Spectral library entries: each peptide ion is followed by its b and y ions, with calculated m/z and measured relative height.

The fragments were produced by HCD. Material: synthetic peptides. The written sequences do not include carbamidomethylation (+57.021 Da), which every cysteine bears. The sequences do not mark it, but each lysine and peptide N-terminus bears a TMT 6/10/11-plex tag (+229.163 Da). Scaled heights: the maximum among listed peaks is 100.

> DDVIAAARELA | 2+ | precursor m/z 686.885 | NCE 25
203.139 6 y2
345.197 43 b1
460.224 100 b2
488.283 5 y4
521.298 40 b8 2+
559.292 25 b3
585.819 41 b9 2+
630.357 8 y6
642.361 56 b10 2+
672.377 26 b4
701.394 19 y7
743.414 17 b5
814.478 22 y8
885.488 7 b7
913.547 45 y9
1028.573 16 y10

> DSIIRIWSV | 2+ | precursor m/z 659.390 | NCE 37
118.086 7 y1
205.118 27 y2
345.197 63 b1
391.198 10 y3
407.753 100 b5 2+
432.229 27 b2
464.295 15 b6 2+
545.313 93 b3
557.335 37 b7 2+
600.851 41 b8 2+
658.397 41 b4
660.383 20 y5
773.467 15 y6
814.498 2 b5
886.551 12 y7
927.582 5 b6
973.583 78 y8

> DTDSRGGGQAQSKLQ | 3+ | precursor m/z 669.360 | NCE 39
147.076 14 y1
260.160 6 y2
345.197 29 b1
402.706 7 b5 2+
446.245 9 b2
459.728 2 b7 2+
488.238 3 b8 2+
552.268 6 b9 2+
561.272 100 b3
587.786 4 b10 2+
617.418 11 y3
648.304 9 b4
651.815 10 b11 2+
695.331 8 b12 2+
704.450 19 y4
723.405 70 y12 2+
780.918 5 y13 2+
804.405 2 b5
831.442 14 y14 2+
832.509 8 y5
903.546 9 y6
918.448 4 b7
1145.648 2 y9
1174.565 2 b10
1202.669 4 y10
1302.624 2 b11
1389.656 4 b12

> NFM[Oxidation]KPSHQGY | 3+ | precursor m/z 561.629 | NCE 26
182.081 8 y1
239.103 2 y2
344.213 1 b1
367.161 13 y3
491.282 2 b2
498.291 33 b4 2+
504.220 6 y4
546.817 2 b5 2+
590.333 21 b6 2+
638.317 2 b3
658.863 100 b7 2+
688.305 14 y6
722.892 4 b8 2+
751.403 2 b9 2+

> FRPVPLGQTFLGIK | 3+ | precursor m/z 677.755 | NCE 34
267.173 2 b2 2+
330.236 2 y4 2+
365.234 5 b4 2+
376.276 43 y1
413.760 5 b5 2+
470.303 7 b6 2+
489.360 16 y2
498.813 7 b7 2+
533.340 2 b2
546.381 100 y3
562.843 36 b8 2+
613.366 52 b9 2+
651.903 4 y10 2+
659.465 32 y4
686.901 36 b10 2+
729.461 5 b4
743.443 20 b11 2+
771.953 11 b12 2+
806.534 11 y5
828.495 4 b13 2+
907.581 5 y6
939.598 7 b6
996.619 2 b7
1124.678 2 b8

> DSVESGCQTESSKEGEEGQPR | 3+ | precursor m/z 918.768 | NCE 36
175.119 38 y1
272.172 56 y2
345.197 75 b1
432.229 44 b2
457.252 100 y4
531.298 56 b3
586.294 56 y5
629.833 19 y9 2+
660.340 88 b4
673.349 25 y10 2+
716.865 81 y11 2+
747.372 44 b5
772.358 100 y7
804.394 44 b6
831.910 12 y13 2+
901.401 56 y8
927.451 38 b13 2+
964.424 31 b7
975.955 25 y15 2+
991.972 50 b14 2+
1004.466 38 y16 2+
1047.982 94 y17 2+
1085.005 50 b16 2+
1092.483 25 b8
1149.526 50 b17 2+
1205.553 88 y20 2+
1290.592 81 b20 2+

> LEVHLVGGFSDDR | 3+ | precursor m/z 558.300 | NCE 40
175.119 34 y1
290.146 32 y2
343.254 11 b1
354.716 37 b4 2+
405.173 1 y3
411.258 3 b5 2+
472.297 64 b2
492.205 2 y4
571.365 100 b3
639.273 1 y5
696.295 5 y6
708.424 19 b4
753.316 33 y7
852.385 25 y8
965.469 7 y9

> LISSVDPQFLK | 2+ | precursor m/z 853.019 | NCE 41
343.254 100 b1
376.276 56 y1
456.338 43 b2
489.360 28 y2
543.370 29 b3
630.402 35 b4
636.428 30 y3
729.471 13 b5
764.487 8 y4
844.498 88 b6
861.540 94 y5
941.551 2 b7
976.567 7 y6
1069.609 6 b8
1075.635 2 y7
1162.667 3 y8
1216.677 3 b9
1249.699 4 y9
1362.783 2 y10

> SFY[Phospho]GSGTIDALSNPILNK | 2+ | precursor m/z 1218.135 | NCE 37
317.202 42 b1
376.276 62 y1
464.271 31 b2
490.319 86 y2
603.403 71 y3
707.300 25 b3
716.487 4 y4
764.322 13 b4
813.540 100 y5
851.354 7 b5
908.375 8 b6
927.582 16 y6
1009.423 7 b7
1014.615 27 y7
1122.507 7 b8
1127.699 12 y8
1198.736 22 y9
1237.534 43 b9
1308.571 17 b10
1313.763 8 y10
1421.655 11 b11
1622.730 9 b13

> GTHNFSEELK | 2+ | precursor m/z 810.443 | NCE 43
287.192 58 b1
376.276 100 y1
388.239 82 b2
393.708 4 b5 2+
489.360 54 y2
525.298 70 b3
566.267 3 b8 2+
618.402 28 y3
639.341 91 b4
747.445 16 y4
786.410 27 b5
834.477 32 y5
873.442 15 b6
981.545 18 y6
1002.484 19 b7
1095.588 14 y7
1131.527 18 b8
1232.647 3 y8
1244.611 4 b9

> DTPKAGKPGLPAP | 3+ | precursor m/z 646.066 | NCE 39
116.071 98 y1
187.108 35 y2
284.160 59 y3
345.197 100 b1
397.245 6 y4
446.245 35 b2
450.781 15 b4 2+
486.300 13 b5 2+
514.811 6 b6 2+
693.440 54 b7 2+
745.977 15 y11 2+
770.477 48 b9 2+
796.500 19 y12 2+
827.019 43 b10 2+
911.064 7 b12 2+
965.598 6 y8